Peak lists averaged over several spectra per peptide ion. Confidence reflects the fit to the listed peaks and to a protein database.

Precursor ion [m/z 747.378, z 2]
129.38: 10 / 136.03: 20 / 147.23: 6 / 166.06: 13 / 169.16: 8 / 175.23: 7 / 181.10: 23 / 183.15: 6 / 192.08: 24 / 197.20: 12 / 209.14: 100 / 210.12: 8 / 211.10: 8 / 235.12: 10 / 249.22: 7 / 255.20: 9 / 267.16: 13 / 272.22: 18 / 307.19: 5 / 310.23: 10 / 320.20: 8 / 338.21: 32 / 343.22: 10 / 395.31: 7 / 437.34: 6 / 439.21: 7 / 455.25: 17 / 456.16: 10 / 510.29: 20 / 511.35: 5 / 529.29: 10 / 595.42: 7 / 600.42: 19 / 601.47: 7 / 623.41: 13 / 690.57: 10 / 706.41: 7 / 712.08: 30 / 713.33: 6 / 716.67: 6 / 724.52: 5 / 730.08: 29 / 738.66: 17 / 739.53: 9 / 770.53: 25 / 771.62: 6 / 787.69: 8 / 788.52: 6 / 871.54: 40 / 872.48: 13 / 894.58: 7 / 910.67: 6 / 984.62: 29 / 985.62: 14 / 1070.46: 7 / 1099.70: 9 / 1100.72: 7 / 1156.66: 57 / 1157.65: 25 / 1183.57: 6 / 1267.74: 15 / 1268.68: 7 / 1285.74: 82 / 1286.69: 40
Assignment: AHEGDITGIAWAPR - 99%
Mods: none; Molecular formula: C66H100N20O20; Monoisotopic mass: 1492.7423 Da; Backbone bonds with an ion: 12 of 13
Interpreted peaks: 209.14 = b2, 1285.74 = y12, 1156.66 = y11, 871.54 = y8, 1286.69 = y12 13C, 338.21 = b3, 712.08 = y13(2+), 984.62 = y9, 1157.65 = y11 13C, 770.53 = y7, 181.10 = a2, 510.29 = b5, 600.42 = y5, 272.22 = y2, 738.66 = precursor-H2O(2+), 1267.74 = y12-H2O, 985.62 = y9 13C, 623.41 = b6, 872.48 = y8 13C, 343.22 = y3, 529.29 = y4, 310.23 = a3, 1099.70 = y10, 255.20 = y2-NH3, 320.20 = b3-H2O, 395.31 = b4, 601.47 = y5 13C, 595.42 = a6, 894.58 = b9, 175.23 = y1, 706.41 = b7-H2O, 1100.72 = y10 13C, 771.62 = y7 13C, 724.52 = b7

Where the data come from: The origin of the sample is Zea mays. MS2 fragmentation method: HCD. MS2 resolution: low (0.5 m/z tolerance).